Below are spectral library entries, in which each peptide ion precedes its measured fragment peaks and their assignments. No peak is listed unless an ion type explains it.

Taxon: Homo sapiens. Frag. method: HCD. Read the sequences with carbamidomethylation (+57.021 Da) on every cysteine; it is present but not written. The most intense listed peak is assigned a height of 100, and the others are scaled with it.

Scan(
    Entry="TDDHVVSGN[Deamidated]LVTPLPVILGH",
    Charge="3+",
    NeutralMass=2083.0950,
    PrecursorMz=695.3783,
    peaks={
    1138.534: (19, "b(11)"),
    1039.477: (63, "b(10)"),
    946.572: (26, "y(9)"),
    926.388: (51, "b(9)"),
    845.532: (76, "y(8)"),
    754.333: (10, "b(7)"),
    748.468: (6, "y(7)"),
    736.316: (5, "b(7)-H2O"),
    667.311: (35, "b(6)"),
    635.391: (100, "y(6)"),
    633.441: (8, "internal-PLPVIL"),
    620.305: (8, "b(12)²⁺"),
    568.240: (46, "b(5)"),
    540.243: (6, "a(5)"),
    520.354: (16, "internal-PLPVI"),
    520.239: (22, "b(10)²⁺"),
    480.318: (7, "internal-PVILG"),
    473.789: (8, "y(9)²⁺"),
    469.172: (16, "b(4)"),
    463.701: (21, "b(9)²⁺"),
    439.270: (10, "y(4)"),
    423.301: (5, "internal-LPVI"),
    407.267: (8, "internal-PLPV"),
    374.736: (4, "y(7)²⁺"),
    326.186: (33, "y(3)"),
    318.200: (37, "y(6)²⁺"),
    312.195: (7, "internal-TPL"),
    310.216: (40, "internal-LPV"),
    260.089: (7, "internal-SGN[Deamidated]"),
    244.131: (4, "internal-VSG"),
    213.100: (34, "y(2)"),
    211.146: (38, "internal-PL"),
    201.125: (28, "internal-VT"),
    199.109: (7, "internal-TP"),
    197.130: (28, "internal-PV"),
    183.150: (54, "internal-PL-CO"),
    173.130: (8, "internal-VT-CO"),
    171.113: (5, "internal-LG"),
    169.134: (18, "internal-PV-CO"),
    156.078: (22, "y(1)"),
    110.072: (16, "Imm-H")
}
)
P(correct): 0.99

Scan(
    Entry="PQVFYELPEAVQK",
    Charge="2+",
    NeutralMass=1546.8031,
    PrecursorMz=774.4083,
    peaks={
    1322.700: (28, "y(11)"),
    1273.656: (2, "b(11)"),
    1223.631: (38, "y(10)"),
    1174.582: (2, "b(10)"),
    1103.539: (2, "b(9)"),
    1076.561: (26, "y(9)"),
    913.498: (21, "y(8)"),
    895.493: (3, "y(8)-H2O"),
    877.446: (15, "b(7)"),
    860.427: (2, "b(7)-NH3"),
    849.454: (3, "a(7)"),
    784.455: (23, "y(7)"),
    764.363: (10, "b(6)"),
    747.341: (2, "b(6)-NH3"),
    671.372: (55, "y(6)"),
    654.350: (2, "y(6)-NH3"),
    653.356: (2, "y(6)-H2O"),
    635.318: (9, "b(5)"),
    618.296: (2, "b(5)-NH3"),
    607.323: (6, "a(5)"),
    553.266: (2, "internal-FYEL"),
    539.252: (2, "internal-VFYE"),
    525.269: (4, "internal-PEAVQ"),
    472.256: (21, "b(4)"),
    455.229: (2, "b(4)-NH3"),
    445.276: (13, "y(4)"),
    444.261: (10, "a(4)"),
    440.181: (2, "internal-FYE"),
    397.210: (4, "internal-PEAV"),
    374.239: (5, "y(3)"),
    325.187: (65, "b(3)"),
    307.176: (2, "b(3)-H2O"),
    298.140: (5, "internal-PEA"),
    297.192: (4, "a(3)"),
    293.113: (2, "internal-YE"),
    275.171: (10, "y(2)"),
    258.144: (9, "y(2)-NH3"),
    257.160: (6, "y(2)-H2O"),
    228.135: (3, "internal-QV"),
    227.102: (2, "internal-PE"),
    226.119: (100, "b(2)"),
    200.139: (2, "internal-QV-CO"),
    198.124: (8, "a(2)"),
    147.113: (4, "y(1)"),
    130.086: (2, "y(1)-NH3"),
    129.102: (3, "y(1)-H2O"),
    120.081: (2, "Imm-F")
}
)
P(correct): 0.99

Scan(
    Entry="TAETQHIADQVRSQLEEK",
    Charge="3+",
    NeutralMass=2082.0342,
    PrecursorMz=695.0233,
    peaks={
    1302.664: (12, "y(11)"),
    968.971: (14, "b(17)²⁺"),
    967.443: (13, "b(9)"),
    955.981: (35, "y(16)²⁺"),
    947.475: (17, "y(16)-NH3²⁺"),
    904.450: (39, "b(16)²⁺"),
    891.460: (39, "y(15)²⁺"),
    841.442: (24, "y(14)²⁺ iso1"),
    840.934: (21, "y(14)²⁺"),
    832.426: (21, "y(14)-NH3²⁺"),
    783.389: (13, "b(14)²⁺"),
    781.383: (15, "b(7)"),
    776.908: (75, "y(13)²⁺"),
    689.348: (46, "prec-NH3³⁺"),
    689.014: (32, "prec-H2O³⁺"),
    668.298: (20, "b(6)"),
    661.336: (25, "y(17)³⁺"),
    651.836: (48, "y(11)²⁺"),
    637.657: (32, "y(16)³⁺"),
    594.643: (20, "y(15)³⁺"),
    558.804: (43, "y(9)²⁺"),
    403.183: (12, "b(4)"),
    385.172: (13, "b(4)-H2O"),
    302.134: (34, "b(3)"),
    276.155: (61, "y(2)"),
    258.145: (56, "y(2)-H2O"),
    251.150: (14, "internal-HI"),
    223.155: (13, "internal-HI-CO"),
    173.092: (100, "b(2)"),
    147.113: (57, "y(1)"),
    145.097: (100, "a(2)"),
    130.086: (37, "y(1)-NH3"),
    129.102: (53, "y(1)-H2O"),
    110.072: (23, "Imm-H"),
    102.055: (21, "Imm-E"),
    101.071: (16, "Imm-Q")
}
)
P(correct): 0.90

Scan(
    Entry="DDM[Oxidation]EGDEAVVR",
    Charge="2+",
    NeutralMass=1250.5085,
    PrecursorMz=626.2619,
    peaks={
    874.426: (81, "y(8)"),
    745.383: (100, "y(7)"),
    688.355: (24, "y(6)"),
    594.262: (46, "prec-CH4SO²⁺"),
    573.330: (12, "y(5)"),
    511.223: (10, "y(9)²⁺"),
    444.290: (25, "y(4)"),
    378.095: (29, "b(3)"),
    373.256: (15, "y(3)"),
    274.186: (19, "y(2)"),
    231.060: (14, "b(2)"),
    175.117: (19, "y(1)")
}
)
P(correct): 0.99

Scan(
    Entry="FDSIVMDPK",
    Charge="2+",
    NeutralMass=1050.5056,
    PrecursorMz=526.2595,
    peaks={
    904.438: (2, "y(8)"),
    789.418: (6, "y(7)"),
    702.384: (2, "y(6)"),
    589.302: (10, "y(5)"),
    490.230: (4, "y(4)"),
    445.208: (2, "b(4)-H2O"),
    415.218: (3, "internal-DSIV"),
    359.192: (4, "y(3)"),
    350.134: (8, "b(3)"),
    346.142: (7, "internal-VMD"),
    332.124: (12, "b(3)-H2O"),
    316.150: (5, "internal-DSI"),
    300.193: (4, "internal-SIV"),
    298.139: (6, "internal-DSI-H2O"),
    263.102: (22, "b(2)"),
    244.165: (95, "y(2)"),
    235.108: (21, "a(2)"),
    231.116: (2, "internal-VM"),
    227.139: (2, "y(2)-NH3"),
    226.155: (15, "y(2)-H2O"),
    213.160: (2, "internal-IV"),
    203.122: (2, "internal-VM-CO"),
    203.066: (2, "internal-DS"),
    201.123: (11, "internal-SI"),
    185.165: (2, "internal-IV-CO"),
    173.128: (18, "internal-SI-CO"),
    147.113: (16, "y(1)"),
    130.086: (4, "y(1)-NH3"),
    129.102: (16, "y(1)-H2O"),
    120.081: (100, "Imm-F"),
    101.108: (3, "Imm-K")
}
)
P(correct): 0.99

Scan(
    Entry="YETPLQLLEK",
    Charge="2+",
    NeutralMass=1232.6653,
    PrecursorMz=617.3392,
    peaks={
    941.572: (7, "y(8)"),
    840.518: (18, "y(7)"),
    743.466: (8, "y(6)"),
    630.383: (9, "y(5)"),
    613.357: (7, "y(5)-NH3"),
    502.324: (12, "y(4)"),
    452.288: (13, "internal-PLQL"),
    440.251: (6, "internal-TPLQ"),
    420.763: (11, "y(7)²⁺"),
    389.239: (8, "y(3)"),
    355.233: (7, "internal-LQL"),
    339.203: (29, "internal-PLQ"),
    293.113: (43, "b(2)"),
    276.155: (6, "y(2)"),
    265.118: (63, "a(2)"),
    258.145: (7, "y(2)-H2O"),
    242.150: (8, "internal-LQ"),
    211.144: (6, "internal-PL"),
    183.149: (9, "internal-PL-CO"),
    147.113: (11, "y(1)"),
    136.076: (100, "Imm-Y"),
    130.086: (7, "y(1)-NH3"),
    129.102: (13, "y(1)-H2O"),
    102.055: (8, "Imm-E"),
    101.071: (4, "Imm-Q")
}
)
P(correct): 0.99